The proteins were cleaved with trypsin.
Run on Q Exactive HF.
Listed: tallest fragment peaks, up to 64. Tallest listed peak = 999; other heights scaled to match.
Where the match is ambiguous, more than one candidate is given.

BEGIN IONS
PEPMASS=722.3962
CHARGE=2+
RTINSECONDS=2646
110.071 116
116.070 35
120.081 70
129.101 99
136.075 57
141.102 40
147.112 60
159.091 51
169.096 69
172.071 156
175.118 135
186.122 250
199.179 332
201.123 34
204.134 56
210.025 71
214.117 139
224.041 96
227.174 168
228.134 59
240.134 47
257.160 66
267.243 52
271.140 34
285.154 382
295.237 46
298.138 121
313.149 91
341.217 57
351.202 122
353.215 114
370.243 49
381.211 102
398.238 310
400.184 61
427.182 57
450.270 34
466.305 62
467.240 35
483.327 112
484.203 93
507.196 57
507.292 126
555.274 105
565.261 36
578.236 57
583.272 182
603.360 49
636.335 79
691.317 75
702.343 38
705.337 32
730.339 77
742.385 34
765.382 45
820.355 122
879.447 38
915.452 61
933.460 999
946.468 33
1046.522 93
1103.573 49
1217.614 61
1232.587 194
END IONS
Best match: LLNGIPAEEGVFGK
Probability: 99%
Mods: none | Bond coverage: 11 of 13 | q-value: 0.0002
Interpreted peaks:
mz,ion
120.081,F immonium
129.101,y1-H2O
141.102,int. PA-CO
147.112,y1
169.096,int. PA
172.071,int. NG
186.122,y2-H2O
199.179,a2
204.134,y2
227.174,b2
228.134,int. LN
285.154,int. LNG
298.138,int. PAE
341.217,b3
351.202,y3
370.243,a4
381.211,b4-NH3
398.238,b4
427.182,int. PAEE
450.270,y4
467.240,y9^2+
484.203,int. PAEEG
507.292,y5
583.272,int. PAEEGV
636.335,y6
765.382,y7
915.452,y9-H2O
933.460,y9
1103.573,y11
1217.614,y12